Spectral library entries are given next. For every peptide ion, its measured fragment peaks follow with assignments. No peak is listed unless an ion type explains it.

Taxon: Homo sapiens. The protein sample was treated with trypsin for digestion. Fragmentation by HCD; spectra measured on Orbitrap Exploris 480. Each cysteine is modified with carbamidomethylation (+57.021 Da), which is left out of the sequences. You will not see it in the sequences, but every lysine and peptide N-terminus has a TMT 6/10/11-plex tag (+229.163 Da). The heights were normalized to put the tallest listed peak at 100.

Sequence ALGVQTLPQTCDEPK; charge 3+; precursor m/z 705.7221
* 198.124/8.6% (int(PQ-CO))
* 226.118/28.8% (int(PQ))
* 230.170/23.3% (cleaved tag)
* 276.065/4.0% (int(CD))
* 301.209/8.3% (b1)
* 327.166/9.5% (int(PQT))
* 376.276/18.4% (y1)
* 377.114/4.1% (int(TCD))
* 414.291/10.6% (b2)
* 471.312/37.5% (b3)
* 473.328/100.0% (y2)
* 542.386/11.4% (a4)
* 570.381/60.4% (b4)
* 584.359/16.6% (y3-H2O)
* 593.293/5.2% (y8-H2O^2)
* 593.786/6.7% (y8-NH3^2)
* 670.446/5.4% (a5)
* 698.439/51.3% (b5)
* 717.397/19.0% (y4)
* 771.492/9.9% (a6)
* 781.478/35.8% (b6-H2O)
* 799.487/61.6% (b6)
* 877.429/18.6% (y5)
* 884.579/9.3% (a7)
* 894.561/10.0% (b7-H2O)
* 912.572/26.0% (b7)
* 978.478/29.8% (y6)
* 1089.509/5.3% (y7-NH3)
* 1106.540/3.9% (y7)
* 1185.586/4.1% (y8-H2O)
* 1203.586/25.0% (y8)
Match confidence: 99%